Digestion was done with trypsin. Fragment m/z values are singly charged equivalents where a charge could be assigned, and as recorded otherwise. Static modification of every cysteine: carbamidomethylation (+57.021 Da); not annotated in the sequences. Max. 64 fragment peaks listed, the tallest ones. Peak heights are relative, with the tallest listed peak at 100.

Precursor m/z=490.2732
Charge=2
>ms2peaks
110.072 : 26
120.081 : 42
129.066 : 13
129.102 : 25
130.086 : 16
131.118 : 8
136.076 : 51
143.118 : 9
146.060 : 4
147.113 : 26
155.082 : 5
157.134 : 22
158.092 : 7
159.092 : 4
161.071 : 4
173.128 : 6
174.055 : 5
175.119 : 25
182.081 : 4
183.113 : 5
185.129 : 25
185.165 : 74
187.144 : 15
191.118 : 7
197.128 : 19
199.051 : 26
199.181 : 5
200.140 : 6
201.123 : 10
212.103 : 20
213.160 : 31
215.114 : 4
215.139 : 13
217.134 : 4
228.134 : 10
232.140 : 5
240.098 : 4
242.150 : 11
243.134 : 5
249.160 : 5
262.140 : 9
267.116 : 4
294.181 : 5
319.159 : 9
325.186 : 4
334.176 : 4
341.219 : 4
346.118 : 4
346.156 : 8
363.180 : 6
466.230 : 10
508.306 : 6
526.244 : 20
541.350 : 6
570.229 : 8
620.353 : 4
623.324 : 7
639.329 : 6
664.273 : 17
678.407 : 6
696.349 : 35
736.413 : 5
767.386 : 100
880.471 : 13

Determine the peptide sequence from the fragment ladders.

The precursor ion at m/z 490.2732 carries charge 2+, so its neutral mass is 978.532 Da.

Here is the y series, read from the C-terminus and starting from water plus a proton (19.018):
y1 175.119: +156.101 = R
y2 232.140: +57.021 = G
y3 363.180: +131.040 = M
y4 526.244: +163.064 = Y
y5 639.329: +113.085 = L/I
y6 696.349: +57.020 = G
y7 767.386: +71.037 = A
y8 880.471: +113.085 = L/I
Subtract the last y ion from the whole peptide (MH+): 99.07 = V

Start at 1.007 (a proton) and follow the b series from the N-terminus:
b2 213.160: +212.153 = a gap (could be L/I + V, in either order)
b? 341.219: +128.059 = a gap (could be Q, or A + G, in either order)

matched_peptide = VLAGLYMGR; calculated_mass = 978.532 Da. The masses do not tell L from I, so that choice is not read from the ladders.

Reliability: 0.99
Assigned peaks:
- 175.119: y1
- 232.140: y2
- 363.180: y3
- 526.244: y4
- 639.329: y5
- 696.349: y6
- 767.386: y7
- 880.471: y8
- 213.160: b2
- 341.219: b4
- 158.092: y1-NH3
- 215.114: y2-NH3
- 346.156: y3-NH3
- 185.165: a2
- 129.066: int(AG)
- 157.134: int(LA-CO)
- 185.129: int(LA)
- 242.150: int(LAG)
- 334.176: int(GLY)
- 136.076: imm. Y